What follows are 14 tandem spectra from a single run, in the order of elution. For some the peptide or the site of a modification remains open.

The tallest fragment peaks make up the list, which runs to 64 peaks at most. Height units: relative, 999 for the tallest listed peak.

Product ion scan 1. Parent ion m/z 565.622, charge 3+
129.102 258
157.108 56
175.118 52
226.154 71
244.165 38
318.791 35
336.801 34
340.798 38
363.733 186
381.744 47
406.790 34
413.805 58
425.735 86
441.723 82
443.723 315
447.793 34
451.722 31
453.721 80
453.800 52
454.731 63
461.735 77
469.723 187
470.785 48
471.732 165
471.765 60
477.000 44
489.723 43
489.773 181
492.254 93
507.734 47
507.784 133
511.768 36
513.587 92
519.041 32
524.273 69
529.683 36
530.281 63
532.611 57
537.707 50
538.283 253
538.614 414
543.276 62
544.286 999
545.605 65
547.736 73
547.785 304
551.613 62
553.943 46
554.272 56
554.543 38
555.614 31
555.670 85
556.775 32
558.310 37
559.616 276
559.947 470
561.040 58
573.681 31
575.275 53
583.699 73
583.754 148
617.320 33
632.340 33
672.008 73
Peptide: REIFNM[Oxidation]ARDQRSR - 0.60
Matched peaks: 157.108 y1-H2O, 175.118 y1, 513.587 y12 3+, 544.286 p-CH4SO 3+, 559.616 p-H2O 3+, 559.947 p-NH3 3+, 575.275 b9 2+

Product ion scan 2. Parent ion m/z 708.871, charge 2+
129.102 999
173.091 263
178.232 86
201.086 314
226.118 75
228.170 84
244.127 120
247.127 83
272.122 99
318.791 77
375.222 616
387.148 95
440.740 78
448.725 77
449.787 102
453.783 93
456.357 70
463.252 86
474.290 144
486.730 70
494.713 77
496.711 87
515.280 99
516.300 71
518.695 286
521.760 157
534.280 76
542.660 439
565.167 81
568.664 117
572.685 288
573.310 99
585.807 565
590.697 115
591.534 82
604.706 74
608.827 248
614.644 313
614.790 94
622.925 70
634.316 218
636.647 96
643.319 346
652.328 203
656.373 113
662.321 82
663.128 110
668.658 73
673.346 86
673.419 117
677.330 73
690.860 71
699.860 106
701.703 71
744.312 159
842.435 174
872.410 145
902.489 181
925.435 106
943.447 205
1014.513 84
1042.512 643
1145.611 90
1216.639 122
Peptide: AEADKNDKAVKDL - 0.99
Calculated mass: 1415.7256 Da
Explained intensity: 51%
Cleavages seen: 11 of 12
Matched peaks: 173.091 a2, 201.086 b2, 228.170 int(VK), 244.127 a3, 247.127 y2, 272.122 b3, 375.222 y3, 387.148 b4, 474.290 y4, 521.760 b10 2+, 573.310 y10 2+, 585.807 b11 2+, 608.827 y11 2+, 634.316 b12-H2O 2+, 643.319 b12 2+, 673.346 y12 2+, 673.419 y6, 699.860 p-H2O 2+, 744.312 b7, 872.410 b8, 902.489 y8, 925.435 b9-H2O, 943.447 b9, 1014.513 a10, 1042.512 b10, 1145.611 y10, 1216.639 y11

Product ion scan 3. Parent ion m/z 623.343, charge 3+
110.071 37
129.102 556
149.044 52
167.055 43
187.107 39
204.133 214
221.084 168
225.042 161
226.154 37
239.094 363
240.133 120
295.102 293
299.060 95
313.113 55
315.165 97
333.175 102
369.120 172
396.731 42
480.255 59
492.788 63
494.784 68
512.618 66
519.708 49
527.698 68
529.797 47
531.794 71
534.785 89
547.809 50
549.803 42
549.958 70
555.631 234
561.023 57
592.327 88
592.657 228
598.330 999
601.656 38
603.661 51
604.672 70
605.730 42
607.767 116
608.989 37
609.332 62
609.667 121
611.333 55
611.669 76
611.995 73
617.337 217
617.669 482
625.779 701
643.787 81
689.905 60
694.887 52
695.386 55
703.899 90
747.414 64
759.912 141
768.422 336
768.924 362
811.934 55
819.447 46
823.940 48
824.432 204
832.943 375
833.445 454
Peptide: PPRERRFEKPLEEKG - 0.90
Calculated mass: 1867.0064 Da
Explained intensity: 36%
Cleavages seen: 6 of 14
Matched peaks: 187.107 y2-NH3, 204.133 y2, 315.165 y3-H2O, 333.175 y3, 396.731 b6 2+, 480.255 b4, 534.785 b8 2+, 617.337 p-H2O 3+, 617.669 p-NH3 3+, 694.887 y11 2+, 695.386 b11-NH3 2+, 703.899 b11 2+, 759.912 b12-NH3 2+, 768.422 b12 2+, 768.924 b12 2+ iso1, 823.940 b13-H2O 2+, 824.432 b13-NH3 2+, 832.943 b13 2+, 833.445 b13 2+ iso1

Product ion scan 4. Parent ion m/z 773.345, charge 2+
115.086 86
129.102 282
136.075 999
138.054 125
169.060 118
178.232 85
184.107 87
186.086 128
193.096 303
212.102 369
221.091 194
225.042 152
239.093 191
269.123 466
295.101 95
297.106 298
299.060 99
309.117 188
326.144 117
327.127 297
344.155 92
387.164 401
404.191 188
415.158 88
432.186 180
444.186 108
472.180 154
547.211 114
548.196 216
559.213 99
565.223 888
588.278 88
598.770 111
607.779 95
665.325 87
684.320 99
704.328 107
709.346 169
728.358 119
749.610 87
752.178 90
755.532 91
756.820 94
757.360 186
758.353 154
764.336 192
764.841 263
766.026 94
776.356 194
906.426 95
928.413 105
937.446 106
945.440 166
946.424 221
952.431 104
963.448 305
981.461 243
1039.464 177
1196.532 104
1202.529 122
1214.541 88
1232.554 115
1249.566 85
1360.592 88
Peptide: QGGTYSKASTPNGYD - 0.90
Calculated mass: 1544.6743 Da
Explained intensity: 59%
Cleavages seen: 6 of 14
Matched peaks: 136.075 Imm-Y, 169.060 b2-NH3, 184.107 int(PN-CO), 186.086 b2, 193.096 int(GY-CO), 212.102 int(PN), 221.091 int(GY), 269.123 int(PNG), 297.106 y2, 326.144 b4-H2O, 327.127 b4-NH3, 344.155 b4, 432.186 int(PNGY), 547.211 y5-H2O, 548.196 y5-NH3, 565.223 y5, 704.328 b7-H2O, 764.336 p-H2O 2+, 764.841 p-H2O 2+ iso1, 776.356 b8-NH3, 952.431 y9, 963.448 b10-H2O, 981.461 b10, 1039.464 y10, 1202.529 y11, 1232.554 b13-NH3, 1249.566 b13, 1360.592 y13

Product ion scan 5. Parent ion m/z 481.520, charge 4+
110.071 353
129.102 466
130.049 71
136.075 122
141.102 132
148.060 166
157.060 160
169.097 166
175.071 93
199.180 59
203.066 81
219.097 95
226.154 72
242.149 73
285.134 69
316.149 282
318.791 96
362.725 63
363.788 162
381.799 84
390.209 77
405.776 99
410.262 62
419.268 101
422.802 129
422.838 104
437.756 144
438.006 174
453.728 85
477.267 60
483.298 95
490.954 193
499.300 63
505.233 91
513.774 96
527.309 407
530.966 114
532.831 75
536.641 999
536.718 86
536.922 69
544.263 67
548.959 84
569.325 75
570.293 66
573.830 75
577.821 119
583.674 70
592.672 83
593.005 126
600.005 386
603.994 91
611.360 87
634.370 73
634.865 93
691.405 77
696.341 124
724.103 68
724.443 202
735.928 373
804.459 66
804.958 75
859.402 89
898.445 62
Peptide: IQRTPKIQVYSRHPAE - 0.99
Calculated mass: 1922.0486 Da
Explained intensity: 51%
Cleavages seen: 12 of 15
Matched peaks: 110.071 Imm-H, 130.049 y1-H2O, 136.075 Imm-Y, 141.102 int(PA-CO), 148.060 y1, 169.097 int(PA), 219.097 y2, 226.154 int(PK), 242.149 b2, 316.149 y3, 362.725 b6 2+, 410.262 b7-H2O 2+, 419.268 b7 2+, 483.298 b8 2+, 490.954 b12 3+, 499.300 b4, 532.831 b9 2+, 536.641 b13 3+, 544.263 int(YSRH), 592.672 b15 3+, 593.005 b15 3+ iso1, 603.994 y15 3+, 696.341 y6, 724.443 b6, 735.928 b12 2+, 804.459 b13 2+, 804.958 b13 2+ iso1, 859.402 y7

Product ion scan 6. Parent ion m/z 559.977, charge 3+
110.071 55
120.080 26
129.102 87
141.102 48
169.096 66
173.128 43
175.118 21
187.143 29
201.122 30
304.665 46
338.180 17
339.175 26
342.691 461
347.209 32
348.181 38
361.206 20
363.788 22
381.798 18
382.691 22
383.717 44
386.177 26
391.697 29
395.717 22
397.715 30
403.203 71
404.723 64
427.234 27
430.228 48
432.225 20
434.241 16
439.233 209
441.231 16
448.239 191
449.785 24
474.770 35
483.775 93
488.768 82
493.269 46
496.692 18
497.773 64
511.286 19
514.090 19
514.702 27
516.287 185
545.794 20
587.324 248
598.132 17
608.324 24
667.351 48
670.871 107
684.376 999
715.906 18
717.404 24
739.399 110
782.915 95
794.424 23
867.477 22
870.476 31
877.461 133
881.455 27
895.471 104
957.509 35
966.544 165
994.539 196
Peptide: LSHNRISSVPAINNR - 0.99
Calculated mass: 1676.9070 Da
Explained intensity: 82%
Cleavages seen: 12 of 14
Matched peaks: 110.071 Imm-H, 141.102 int(PA-CO), 169.096 int(PA), 173.128 a2, 175.118 y1, 201.122 b2, 304.665 b5 2+, 338.180 b3, 342.691 y6 2+, 361.206 b6 2+, 386.177 y3-NH3, 395.717 b7-H2O 2+, 403.203 y3, 404.723 b7 2+, 439.233 b8-H2O 2+, 448.239 b8 2+, 488.768 b9-H2O 2+, 493.269 y13 3+, 497.773 b9 2+, 516.287 y4, 587.324 y5, 608.324 b5, 667.351 y6-NH3, 670.871 y12 2+, 684.376 y6, 739.399 y13 2+, 782.915 y14 2+, 867.477 a8, 870.476 y8, 877.461 b8-H2O, 895.471 b8, 957.509 y9, 966.544 a9, 994.539 b9

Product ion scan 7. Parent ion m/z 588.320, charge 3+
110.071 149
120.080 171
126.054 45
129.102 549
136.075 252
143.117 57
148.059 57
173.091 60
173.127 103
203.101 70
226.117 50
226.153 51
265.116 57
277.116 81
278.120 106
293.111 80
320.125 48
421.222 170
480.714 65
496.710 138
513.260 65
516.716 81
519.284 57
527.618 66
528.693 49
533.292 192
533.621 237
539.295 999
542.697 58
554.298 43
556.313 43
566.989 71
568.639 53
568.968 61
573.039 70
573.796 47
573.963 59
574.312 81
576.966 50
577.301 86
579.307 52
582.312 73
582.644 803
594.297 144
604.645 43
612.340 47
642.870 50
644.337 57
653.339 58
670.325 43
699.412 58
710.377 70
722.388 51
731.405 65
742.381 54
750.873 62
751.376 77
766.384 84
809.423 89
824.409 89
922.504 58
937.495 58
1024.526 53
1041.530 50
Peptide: NRRVWELSKANSRF - 0.90
Calculated mass: 1761.9387 Da
Explained intensity: 25%
Cleavages seen: 4 of 13
Matched peaks: 120.080 Imm-F, 421.222 b6 2+, 582.312 p-H2O 3+, 582.644 p-NH3 3+, 594.297 y5, 612.340 b10-NH3 2+, 722.388 y6, 809.423 y7, 824.409 b6-NH3, 922.504 y8, 937.495 b7-NH3, 1024.526 b8-NH3

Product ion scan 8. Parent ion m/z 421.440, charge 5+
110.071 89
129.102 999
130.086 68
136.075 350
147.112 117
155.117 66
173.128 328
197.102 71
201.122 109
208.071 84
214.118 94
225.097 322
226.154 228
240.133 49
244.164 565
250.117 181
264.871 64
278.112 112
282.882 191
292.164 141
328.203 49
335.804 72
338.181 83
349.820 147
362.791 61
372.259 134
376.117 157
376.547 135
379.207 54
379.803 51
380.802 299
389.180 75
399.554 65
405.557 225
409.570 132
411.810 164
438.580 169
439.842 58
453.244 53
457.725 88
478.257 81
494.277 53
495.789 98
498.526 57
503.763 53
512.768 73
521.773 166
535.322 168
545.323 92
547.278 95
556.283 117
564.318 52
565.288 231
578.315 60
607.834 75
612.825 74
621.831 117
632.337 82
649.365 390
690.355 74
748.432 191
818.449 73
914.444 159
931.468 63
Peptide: LSHLRQYEKSIVNYKPK - 0.90
Calculated mass: 2102.1637 Da
Explained intensity: 46%
Cleavages seen: 10 of 16
Matched peaks: 110.071 Imm-H, 129.102 y1-H2O, 130.086 y1-NH3, 136.075 Imm-Y, 147.112 y1, 173.128 a2, 201.122 b2, 226.154 y2-H2O, 244.164 y2, 338.181 b3, 372.259 y3, 535.322 y4, 578.315 b9 2+, 612.825 b10-H2O 2+, 621.831 b10 2+, 632.337 y5-NH3, 649.365 y5, 748.432 y6, 818.449 y13-NH3 2+

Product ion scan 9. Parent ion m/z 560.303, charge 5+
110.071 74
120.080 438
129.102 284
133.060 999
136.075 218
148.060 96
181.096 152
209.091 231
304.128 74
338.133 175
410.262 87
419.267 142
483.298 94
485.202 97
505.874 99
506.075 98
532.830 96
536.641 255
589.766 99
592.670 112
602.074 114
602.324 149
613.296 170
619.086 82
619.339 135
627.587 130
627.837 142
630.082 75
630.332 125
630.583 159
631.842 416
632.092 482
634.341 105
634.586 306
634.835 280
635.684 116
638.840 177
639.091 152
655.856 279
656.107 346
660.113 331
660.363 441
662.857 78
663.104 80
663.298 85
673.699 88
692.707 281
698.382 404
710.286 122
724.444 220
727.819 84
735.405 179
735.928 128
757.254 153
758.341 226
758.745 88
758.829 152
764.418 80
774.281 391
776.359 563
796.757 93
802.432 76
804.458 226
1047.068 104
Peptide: IQRTPKIQVYSRHPAENGKSNFLN - 0.99
Calculated mass: 2796.4783 Da
Explained intensity: 31%
Cleavages seen: 14 of 23
Matched peaks: 110.071 Imm-H, 120.080 Imm-F, 133.060 y1, 136.075 Imm-Y, 410.262 b7-H2O 2+, 419.267 b7 2+, 483.298 b8 2+, 532.830 b9 2+, 536.641 b13 3+, 592.670 b15 3+, 635.684 b16 3+, 673.699 b17 3+, 692.707 b18 3+, 724.444 b6, 735.405 b19 3+, 735.928 b12 2+, 764.418 b20 3+, 802.432 b21 3+, 804.458 b13 2+

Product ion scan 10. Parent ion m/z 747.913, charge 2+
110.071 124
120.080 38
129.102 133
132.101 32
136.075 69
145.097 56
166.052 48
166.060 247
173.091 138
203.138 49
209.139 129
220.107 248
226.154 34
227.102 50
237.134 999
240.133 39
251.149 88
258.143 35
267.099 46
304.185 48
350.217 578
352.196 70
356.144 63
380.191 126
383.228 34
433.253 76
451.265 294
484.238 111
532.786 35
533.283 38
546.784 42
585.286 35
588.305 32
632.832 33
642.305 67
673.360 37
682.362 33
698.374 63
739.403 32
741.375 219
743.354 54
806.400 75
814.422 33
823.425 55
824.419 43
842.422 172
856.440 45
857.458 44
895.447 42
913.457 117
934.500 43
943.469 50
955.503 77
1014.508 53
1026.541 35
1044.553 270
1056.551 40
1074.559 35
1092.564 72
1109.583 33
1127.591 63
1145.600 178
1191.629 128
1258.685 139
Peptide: VHLTPEEKSAVTAL - 0.99
Calculated mass: 1493.8090 Da
Explained intensity: 65%
Cleavages seen: 10 of 13
Matched peaks: 110.071 Imm-H, 132.101 y1, 145.097 int(TA-CO), 173.091 int(TA), 203.138 y2, 209.139 a2, 227.102 int(PE), 237.134 b2, 240.133 int(EK-H2O), 251.149 int(HL), 258.143 int(EK), 304.185 y3, 350.217 b3, 352.196 int(HLT), 356.144 int(PEE), 433.253 b4-H2O, 451.265 b4, 484.238 int(PEEK), 546.784 b10 2+, 642.305 int(PEEKSA), 673.360 b13-H2O 2+, 682.362 b13 2+, 698.374 y13 2+, 739.403 p-NH3 2+, 806.400 b7, 934.500 b8, 1026.541 y10-H2O, 1044.553 y10, 1074.559 b10-H2O, 1092.564 b10, 1127.591 y11-H2O, 1145.600 y11, 1191.629 b11, 1258.685 y12

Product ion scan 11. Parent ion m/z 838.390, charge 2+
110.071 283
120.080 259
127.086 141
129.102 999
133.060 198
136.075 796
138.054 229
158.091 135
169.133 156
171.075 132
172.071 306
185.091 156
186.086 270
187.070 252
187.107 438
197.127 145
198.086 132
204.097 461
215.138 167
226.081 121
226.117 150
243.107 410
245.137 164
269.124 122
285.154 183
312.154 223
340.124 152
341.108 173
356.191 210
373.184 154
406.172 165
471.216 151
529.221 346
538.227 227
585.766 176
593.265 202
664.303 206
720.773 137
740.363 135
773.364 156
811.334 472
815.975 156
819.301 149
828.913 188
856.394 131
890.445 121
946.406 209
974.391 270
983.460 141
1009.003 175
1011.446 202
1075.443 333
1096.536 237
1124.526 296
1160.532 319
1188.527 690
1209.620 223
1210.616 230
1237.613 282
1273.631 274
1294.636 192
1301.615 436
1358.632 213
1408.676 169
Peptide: SRGYEAM[Oxidation]YTLLGNAN - 0.99
Calculated mass: 1674.7672 Da
Explained intensity: 53%
Cleavages seen: 10 of 14
Matched peaks: 133.060 y1, 136.075 Imm-Y, 186.086 y2-H2O, 187.070 y2-NH3, 204.097 y2, 243.107 int(GNA), 285.154 int(LGN), 356.191 int(LGNA), 406.172 b7 2+, 471.216 y5-NH3, 529.221 b9-H2O 2+, 538.227 b9 2+, 585.766 b10-H2O 2+, 593.265 b5, 664.303 b6, 811.334 b7, 946.406 a8, 974.391 b8, 1011.446 b9-CH4SO, 1075.443 b9, 1124.526 b10-CH4SO, 1160.532 a10, 1188.527 b10, 1237.613 b11-CH4SO, 1294.636 b12-CH4SO, 1301.615 b11, 1358.632 b12, 1408.676 b13-CH4SO

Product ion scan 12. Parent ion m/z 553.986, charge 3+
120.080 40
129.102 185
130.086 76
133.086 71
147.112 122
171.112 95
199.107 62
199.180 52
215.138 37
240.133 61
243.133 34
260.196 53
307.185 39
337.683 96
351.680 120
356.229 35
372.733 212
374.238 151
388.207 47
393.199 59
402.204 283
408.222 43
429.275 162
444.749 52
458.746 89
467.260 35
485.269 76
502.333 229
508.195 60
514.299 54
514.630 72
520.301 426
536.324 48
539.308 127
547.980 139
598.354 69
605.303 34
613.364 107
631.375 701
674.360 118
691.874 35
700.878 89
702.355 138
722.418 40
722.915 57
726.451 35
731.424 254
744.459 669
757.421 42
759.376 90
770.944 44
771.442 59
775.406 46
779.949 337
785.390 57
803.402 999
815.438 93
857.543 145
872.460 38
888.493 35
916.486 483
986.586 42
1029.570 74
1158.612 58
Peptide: TPTRFAEIIEKNLK - 0.99
Calculated mass: 1658.9356 Da
Explained intensity: 86%
Cleavages seen: 10 of 13
Matched peaks: 120.080 Imm-F, 129.102 y1-H2O, 130.086 y1-NH3, 147.112 y1, 171.112 a2, 199.107 b2, 215.138 int(EI-CO), 243.133 int(EI), 260.196 y2, 307.185 y5-H2O 2+, 337.683 b6 2+, 356.229 y3-H2O, 372.733 y6 2+, 374.238 y3, 393.199 b7-H2O 2+, 402.204 b7 2+, 429.275 y7 2+, 458.746 b8 2+, 485.269 int(IEKN), 502.333 y4, 520.301 y13 3+, 547.980 p-H2O 3+, 613.364 y5-H2O, 631.375 y5, 674.360 b6, 691.874 b12-H2O 2+, 700.878 b12 2+, 702.355 int(PTRFAE), 722.418 y12-H2O 2+, 722.915 y12-NH3 2+, 726.451 y6-H2O, 731.424 y12 2+, 744.459 y6, 757.421 b13 2+, 770.944 y13-H2O 2+, 771.442 y13-NH3 2+, 775.406 a7, 779.949 y13 2+, 785.390 b7-H2O, 803.402 b7, 857.543 y7, 888.493 a8, 916.486 b8, 986.586 y8, 1029.570 b9, 1158.612 b10

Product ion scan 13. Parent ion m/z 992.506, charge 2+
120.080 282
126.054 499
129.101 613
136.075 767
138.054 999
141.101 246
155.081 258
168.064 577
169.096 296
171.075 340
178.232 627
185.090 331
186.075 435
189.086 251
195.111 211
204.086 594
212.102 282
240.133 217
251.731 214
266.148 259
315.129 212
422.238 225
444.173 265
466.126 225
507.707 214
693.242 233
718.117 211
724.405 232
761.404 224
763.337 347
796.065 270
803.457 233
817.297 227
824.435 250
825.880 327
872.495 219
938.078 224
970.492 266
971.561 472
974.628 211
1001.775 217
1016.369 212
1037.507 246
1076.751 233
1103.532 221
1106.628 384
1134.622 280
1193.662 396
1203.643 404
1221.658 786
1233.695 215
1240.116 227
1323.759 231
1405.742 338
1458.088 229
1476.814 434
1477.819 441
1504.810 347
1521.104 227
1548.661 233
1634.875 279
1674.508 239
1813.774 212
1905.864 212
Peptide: APITGYRIVYSPSVEGSST - 0.90
Calculated mass: 1982.9949 Da
Explained intensity: 32%
Cleavages seen: 7 of 18
Matched peaks: 136.075 Imm-Y, 141.101 a2, 169.096 b2, 189.086 y2-H2O, 422.238 b5-H2O, 763.337 y8, 872.495 b8, 971.561 b9, 1106.628 a10, 1134.622 b10, 1193.662 a11, 1203.643 b11-H2O, 1221.658 b11, 1405.742 b13, 1476.814 a14, 1477.819 a14 iso1, 1504.810 b14

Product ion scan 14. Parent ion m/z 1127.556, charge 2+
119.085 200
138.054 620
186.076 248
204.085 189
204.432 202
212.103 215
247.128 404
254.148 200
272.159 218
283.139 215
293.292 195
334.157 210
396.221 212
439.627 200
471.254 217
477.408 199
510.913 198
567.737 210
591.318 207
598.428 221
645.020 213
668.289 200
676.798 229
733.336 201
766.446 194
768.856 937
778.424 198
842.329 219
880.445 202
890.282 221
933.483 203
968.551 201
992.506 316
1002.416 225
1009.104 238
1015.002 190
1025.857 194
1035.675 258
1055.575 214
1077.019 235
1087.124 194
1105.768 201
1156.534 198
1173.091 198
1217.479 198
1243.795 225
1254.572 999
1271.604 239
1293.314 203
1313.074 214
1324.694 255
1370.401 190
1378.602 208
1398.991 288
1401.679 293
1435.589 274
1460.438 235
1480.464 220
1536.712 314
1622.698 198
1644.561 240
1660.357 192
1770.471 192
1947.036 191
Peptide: ALTNAVAHVDDM[Oxidation]PNALSALSDL - 0.90
Calculated mass: 2253.0947 Da
Explained intensity: 29%
Cleavages seen: 8 of 21
Matched peaks: 247.128 y2, 254.148 int(ALS-H2O), 272.159 int(ALS), 283.139 int(PNA), 334.157 y3, 396.221 int(PNAL), 471.254 b5, 733.336 b14 2+, 768.856 b15 2+, 778.424 b8, 992.506 b10, 1254.572 b12, 1536.712 b15

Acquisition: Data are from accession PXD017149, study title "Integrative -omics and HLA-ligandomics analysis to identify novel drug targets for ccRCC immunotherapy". Organism: Homo sapiens. Experimental condition: material: tumor tissue; clinical group: clear cell renal cell carcinoma; extract: HLA class II peptides (Tü39 and L243 immunoprecipitation). Note that the peptides were measured with no protease digestion. Fragmentation: HCD; instrument: LTQ Orbitrap.